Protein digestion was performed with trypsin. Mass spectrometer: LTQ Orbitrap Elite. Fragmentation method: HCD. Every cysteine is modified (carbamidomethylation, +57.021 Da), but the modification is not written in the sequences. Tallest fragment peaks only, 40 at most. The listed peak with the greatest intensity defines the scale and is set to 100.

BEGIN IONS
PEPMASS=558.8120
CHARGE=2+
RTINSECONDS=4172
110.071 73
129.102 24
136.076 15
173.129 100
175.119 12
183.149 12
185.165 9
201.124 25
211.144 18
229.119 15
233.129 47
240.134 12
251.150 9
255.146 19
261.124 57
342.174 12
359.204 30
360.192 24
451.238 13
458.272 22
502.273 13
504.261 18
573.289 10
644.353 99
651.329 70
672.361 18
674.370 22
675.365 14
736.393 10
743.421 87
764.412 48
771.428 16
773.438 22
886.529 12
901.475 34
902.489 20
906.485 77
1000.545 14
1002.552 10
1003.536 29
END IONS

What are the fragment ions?
175.119 y1 +R, 359.204 y3 +PS, 458.272 y4 +V, 644.353 y5 +W, 743.421 y6 +V, 906.485 y7 +Y, 1003.536 y8 +P, 502.273 y8 2+, 211.144 b2 +IP, 342.174 y3-NH3, 183.149 a2, 360.192 internal-PYV, 136.076 Y immonium

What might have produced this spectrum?
IPYVWVPSR [99%]

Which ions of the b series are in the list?
b2.

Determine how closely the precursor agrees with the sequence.
The m/z should be 558.8137 in theory, so the error is -3.0 ppm.

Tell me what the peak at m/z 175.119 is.
m/z 175.119 = y1; the last residue (R), charge 1+.